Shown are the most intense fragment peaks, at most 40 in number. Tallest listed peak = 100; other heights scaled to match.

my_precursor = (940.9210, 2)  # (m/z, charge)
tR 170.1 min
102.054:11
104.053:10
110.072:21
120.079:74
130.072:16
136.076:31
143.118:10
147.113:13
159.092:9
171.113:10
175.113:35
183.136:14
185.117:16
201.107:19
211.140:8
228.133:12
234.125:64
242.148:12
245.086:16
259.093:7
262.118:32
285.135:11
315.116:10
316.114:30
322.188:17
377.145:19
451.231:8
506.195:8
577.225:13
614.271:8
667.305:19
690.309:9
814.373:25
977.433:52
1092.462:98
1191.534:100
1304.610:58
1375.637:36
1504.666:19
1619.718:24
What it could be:
* NFDEALVDYFSEEFR, probability 99%
Theoretical neutral mass: 1879.8265 Da | Error: +0.5 ppm | Intensity explained: 73% | Backbone bonds with an ion: 11 of 14 | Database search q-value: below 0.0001
Annotation:
m/z 102.054: Imm-E
m/z 120.079: Imm-F
m/z 136.076: Imm-Y
m/z 234.125: a2
m/z 259.093: int EE
m/z 262.118: b2
m/z 316.114: int DEA
m/z 322.188: y2
m/z 377.145: b3
m/z 451.231: y3
m/z 506.195: b4
m/z 577.225: b5
m/z 667.305: y5
m/z 690.309: b6
m/z 814.373: y6
m/z 977.433: y7
m/z 1092.462: y8
m/z 1191.534: y9
m/z 1304.610: y10
m/z 1375.637: y11
m/z 1619.718: y13

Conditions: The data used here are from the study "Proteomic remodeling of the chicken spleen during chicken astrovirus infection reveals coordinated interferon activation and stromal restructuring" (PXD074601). The sample is from Gallus gallus. The sample was digested using trypsin. The experiment used Q Exactive as its mass spectrometer.